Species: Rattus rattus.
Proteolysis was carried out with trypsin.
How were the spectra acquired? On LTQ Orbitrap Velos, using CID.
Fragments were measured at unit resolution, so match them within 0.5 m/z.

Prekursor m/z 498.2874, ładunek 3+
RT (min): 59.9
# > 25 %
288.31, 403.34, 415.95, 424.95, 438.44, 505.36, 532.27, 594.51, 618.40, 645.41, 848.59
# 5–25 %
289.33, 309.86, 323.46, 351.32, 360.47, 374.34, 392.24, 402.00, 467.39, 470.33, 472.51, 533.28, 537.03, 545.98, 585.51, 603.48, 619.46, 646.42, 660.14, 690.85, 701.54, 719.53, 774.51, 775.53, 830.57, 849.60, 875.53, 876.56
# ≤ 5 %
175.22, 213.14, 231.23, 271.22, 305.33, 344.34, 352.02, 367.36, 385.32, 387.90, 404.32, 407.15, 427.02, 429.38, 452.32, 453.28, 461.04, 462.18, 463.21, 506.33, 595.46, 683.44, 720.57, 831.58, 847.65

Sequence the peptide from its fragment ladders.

A precursor at m/z 498.2874 with charge 3+ means a neutral mass of 1491.840 Da.

Beginning at water plus a proton (19.018), read the y ions from the C-terminus:
y1 175.22: +156.20 = R
y2 288.31: +113.09 = L/I
y3 403.34: +115.03 = D
y4 532.27: +128.93 = E
y5 645.41: +113.14 = L/I
y6 774.51: +129.10 = E
y7 875.53: +101.02 = T
From the last y ion to the intact peptide (MH+): 617.32 = an unread stretch

b ions in order from the N-terminus, measured from a proton (1.007):
b1 392.24: +391.23 = S with the terminal +304.21
b2 505.36: +113.12 = L/I
b3 618.40: +113.04 = L/I
b4 719.53: +101.13 = T
b5 848.59: +129.06 = E

The spectrum is assigned to [+304.2054]-SLLTEIEDLR, calculated mass 1491.845 Da. The steps do not tell L from I, so the letters chosen there are not shown by the ladders.

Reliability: confident
Marked peaks: 175.22 y1+, 271.22 y2-NH3+, 288.31 y2+, 309.86 b3++, 323.46 y5++, 360.47 b4++, 385.32 y3-H2O+, 387.90 y6++, 392.24 b1+, 403.34 y3+, 404.32 y3+ 13C, 415.95 b5-H2O++, 424.95 b5++, 438.44 y7++, 472.51 b6-H2O++, 505.36 b2+, 506.33 b2+ 13C, 532.27 y4+, 533.28 y4+ 13C, 545.98 b7++, 594.51 b8-H2O++, 603.48 b8++, 618.40 b3+, 619.46 b3+ 13C, 645.41 y5+, 646.42 y5+ 13C, 701.54 b4-H2O+, 719.53 b4+, 720.57 b4+ 13C, 774.51 y6+, 775.53 y6+ 13C, 830.57 b5-H2O+, 831.58 b5-H2O+ 13C, 848.59 b5+, 849.60 b5+ 13C, 875.53 y7+, 876.56 y7+ 13C